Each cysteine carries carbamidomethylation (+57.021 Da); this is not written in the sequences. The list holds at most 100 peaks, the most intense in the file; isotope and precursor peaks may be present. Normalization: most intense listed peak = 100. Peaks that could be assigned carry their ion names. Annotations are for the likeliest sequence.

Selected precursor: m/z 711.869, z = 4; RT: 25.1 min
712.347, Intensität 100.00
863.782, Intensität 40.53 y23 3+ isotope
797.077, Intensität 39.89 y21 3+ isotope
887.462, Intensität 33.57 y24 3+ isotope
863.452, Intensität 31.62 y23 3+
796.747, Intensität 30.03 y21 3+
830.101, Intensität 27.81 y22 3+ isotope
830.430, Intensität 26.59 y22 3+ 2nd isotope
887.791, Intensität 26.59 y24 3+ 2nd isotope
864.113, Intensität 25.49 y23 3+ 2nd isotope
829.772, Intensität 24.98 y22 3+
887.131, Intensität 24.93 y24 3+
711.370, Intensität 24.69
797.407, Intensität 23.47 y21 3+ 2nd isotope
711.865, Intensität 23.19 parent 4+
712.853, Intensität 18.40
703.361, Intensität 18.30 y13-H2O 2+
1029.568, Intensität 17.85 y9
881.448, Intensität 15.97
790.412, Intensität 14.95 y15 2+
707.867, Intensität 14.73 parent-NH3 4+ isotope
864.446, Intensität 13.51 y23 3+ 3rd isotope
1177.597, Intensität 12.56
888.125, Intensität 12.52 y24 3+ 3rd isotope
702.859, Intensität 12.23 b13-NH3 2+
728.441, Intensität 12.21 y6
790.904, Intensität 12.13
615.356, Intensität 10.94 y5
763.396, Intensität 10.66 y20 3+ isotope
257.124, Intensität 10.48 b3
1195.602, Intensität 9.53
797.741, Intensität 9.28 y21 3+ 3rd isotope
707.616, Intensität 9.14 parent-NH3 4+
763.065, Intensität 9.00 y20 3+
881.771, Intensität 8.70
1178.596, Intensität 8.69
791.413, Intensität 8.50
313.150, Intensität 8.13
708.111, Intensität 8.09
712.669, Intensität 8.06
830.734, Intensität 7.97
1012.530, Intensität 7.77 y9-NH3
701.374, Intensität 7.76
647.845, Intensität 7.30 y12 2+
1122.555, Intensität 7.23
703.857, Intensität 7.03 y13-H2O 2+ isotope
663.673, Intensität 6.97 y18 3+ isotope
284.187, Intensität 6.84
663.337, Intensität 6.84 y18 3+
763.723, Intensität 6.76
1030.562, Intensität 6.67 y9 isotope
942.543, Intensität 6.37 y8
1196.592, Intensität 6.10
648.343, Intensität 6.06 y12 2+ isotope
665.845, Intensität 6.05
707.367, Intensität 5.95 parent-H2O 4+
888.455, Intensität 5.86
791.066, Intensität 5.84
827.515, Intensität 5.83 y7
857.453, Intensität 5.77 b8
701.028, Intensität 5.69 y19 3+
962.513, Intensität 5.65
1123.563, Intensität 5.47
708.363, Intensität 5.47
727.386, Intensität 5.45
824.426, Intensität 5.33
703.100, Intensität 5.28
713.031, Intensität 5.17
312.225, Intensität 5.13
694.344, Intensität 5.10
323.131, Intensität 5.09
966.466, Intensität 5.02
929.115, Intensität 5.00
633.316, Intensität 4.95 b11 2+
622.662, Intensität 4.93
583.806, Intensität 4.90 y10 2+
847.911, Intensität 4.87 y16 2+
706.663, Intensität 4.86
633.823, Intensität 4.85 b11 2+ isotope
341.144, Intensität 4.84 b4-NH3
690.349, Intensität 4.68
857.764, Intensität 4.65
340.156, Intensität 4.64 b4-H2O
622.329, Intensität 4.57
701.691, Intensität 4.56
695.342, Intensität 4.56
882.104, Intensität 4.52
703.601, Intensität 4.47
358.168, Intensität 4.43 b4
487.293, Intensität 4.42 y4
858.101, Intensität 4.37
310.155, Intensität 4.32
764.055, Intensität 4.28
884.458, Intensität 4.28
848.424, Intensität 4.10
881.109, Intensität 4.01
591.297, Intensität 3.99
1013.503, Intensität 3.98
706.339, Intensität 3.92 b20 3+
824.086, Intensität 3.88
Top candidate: ANATVTWLHRN(+0.98)GVEAGHSDVLQQAIR 0.95
Modifications: deamidation on N11
Chemical formula: C122H194N40O39
Theoretical neutral mass: 2843.4427 Da
Matched intensity: 60%
Cleavages seen: 17 of 25
Neutral mass: 2843.447 Da
Order not fixed by the main ion series: A1-N2, H9-R10, G12-E14, A15-G16, Q23-R26

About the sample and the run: Sample: Myxococcus xanthus. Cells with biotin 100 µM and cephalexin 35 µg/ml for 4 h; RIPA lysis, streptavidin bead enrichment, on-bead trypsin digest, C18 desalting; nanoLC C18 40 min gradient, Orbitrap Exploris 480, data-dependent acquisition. Recorded for this sample: material: cells; treatment: biotin 100 µM and cephalexin 35 µg/ml; time: 4 h; medium: 1% CTT liquid medium; extract: streptavidin enrichment of biotinylated proteins, on-bead tryptic digest. Digestion of the proteins employed trypsin. These are HCD spectra acquired on Orbitrap Exploris 480.